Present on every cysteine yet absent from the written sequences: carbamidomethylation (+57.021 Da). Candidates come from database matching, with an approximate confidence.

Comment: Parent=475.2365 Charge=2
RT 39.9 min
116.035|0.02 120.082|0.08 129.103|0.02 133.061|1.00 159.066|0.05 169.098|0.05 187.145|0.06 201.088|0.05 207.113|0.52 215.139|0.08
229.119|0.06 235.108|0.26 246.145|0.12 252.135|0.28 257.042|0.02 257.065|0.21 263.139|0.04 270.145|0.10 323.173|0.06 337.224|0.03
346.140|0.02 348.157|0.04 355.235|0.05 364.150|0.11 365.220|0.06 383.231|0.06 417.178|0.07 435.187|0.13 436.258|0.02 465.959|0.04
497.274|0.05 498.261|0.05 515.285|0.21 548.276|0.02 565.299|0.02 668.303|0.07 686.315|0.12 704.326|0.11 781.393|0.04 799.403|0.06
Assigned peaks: y1-17 116.035, imm(F) 120.082, y1 133.061, int. AP 169.098, int. TI-28 187.145, int. EA 201.088, a2 207.113, int. TI 215.139, y2-17 229.119, b2 235.108, y2 246.145, int. PAT-18 252.135, int. PAT 270.145, b3-18 346.140, int. FEA 348.157, b3 364.150, int. PATI 383.231, b4-18 417.178, b4 435.187, y5-18 497.274, y5-17 498.261, y5 515.285, b7-18 686.315, b7 704.326, b8-18 799.403
Peptide candidates:
* SFEAPATIN (confident)
PTMs: none
Chemical formula: C42H64N10O15
Mass error: +3.4 ppm
Explained intensity: 83%
Bond coverage: 5 of 8
Taxon: Homo sapiens
Neutral mass: 948.458 Da

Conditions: Material from Homo sapiens was analysed. Fragmentation type: HCD.